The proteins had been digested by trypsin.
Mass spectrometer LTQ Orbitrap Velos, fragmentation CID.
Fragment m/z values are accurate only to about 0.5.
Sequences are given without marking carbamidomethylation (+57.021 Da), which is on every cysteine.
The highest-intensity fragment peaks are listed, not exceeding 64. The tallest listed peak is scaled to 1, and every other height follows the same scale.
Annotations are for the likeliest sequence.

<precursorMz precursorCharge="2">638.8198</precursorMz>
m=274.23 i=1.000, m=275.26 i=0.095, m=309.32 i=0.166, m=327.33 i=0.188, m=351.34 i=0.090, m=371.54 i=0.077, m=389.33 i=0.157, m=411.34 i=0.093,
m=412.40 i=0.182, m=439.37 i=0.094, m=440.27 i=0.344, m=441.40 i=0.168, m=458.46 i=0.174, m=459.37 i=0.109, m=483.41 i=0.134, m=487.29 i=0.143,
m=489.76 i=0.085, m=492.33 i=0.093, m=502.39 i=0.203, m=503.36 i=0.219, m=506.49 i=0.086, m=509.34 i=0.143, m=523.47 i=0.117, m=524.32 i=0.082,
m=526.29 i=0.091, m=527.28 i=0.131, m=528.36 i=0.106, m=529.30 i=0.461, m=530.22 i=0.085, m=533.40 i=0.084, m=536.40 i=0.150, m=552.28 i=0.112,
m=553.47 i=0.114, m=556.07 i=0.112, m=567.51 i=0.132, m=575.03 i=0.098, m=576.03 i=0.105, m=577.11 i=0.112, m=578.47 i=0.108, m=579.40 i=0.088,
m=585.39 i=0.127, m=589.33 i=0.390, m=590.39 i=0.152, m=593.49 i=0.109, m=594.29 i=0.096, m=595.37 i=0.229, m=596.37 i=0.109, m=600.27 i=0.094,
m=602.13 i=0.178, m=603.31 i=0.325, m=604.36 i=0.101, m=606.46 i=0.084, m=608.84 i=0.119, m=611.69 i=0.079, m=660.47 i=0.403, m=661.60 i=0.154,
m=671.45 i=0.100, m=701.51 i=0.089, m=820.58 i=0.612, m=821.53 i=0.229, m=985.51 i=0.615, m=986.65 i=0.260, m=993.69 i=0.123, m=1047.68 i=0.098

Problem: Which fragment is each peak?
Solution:
| m/z | ion |
|---|---|
| 274.23 | y2 +VR |
| 389.33 | y3 +D |
| 502.39 | y4 +L |
| 589.33 | y5 +S |
| 660.47 | y6 +A |
| 820.58 | y7 +C |
| 1047.68 | y9 +NL |
| 575.03 | y10++ +T |
| 439.37 | b4-H2O |
| 440.27 | b4-NH3 |
| 985.51 | b9-H2O |
| 590.39 | y5 13C |
| 661.60 | y6 13C |
| 821.53 | y7 13C |
| 986.65 | b9-H2O 13C |

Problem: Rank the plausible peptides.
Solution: QTNLCASLDVR
Conf.: secure

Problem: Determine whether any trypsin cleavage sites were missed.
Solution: No missed sites.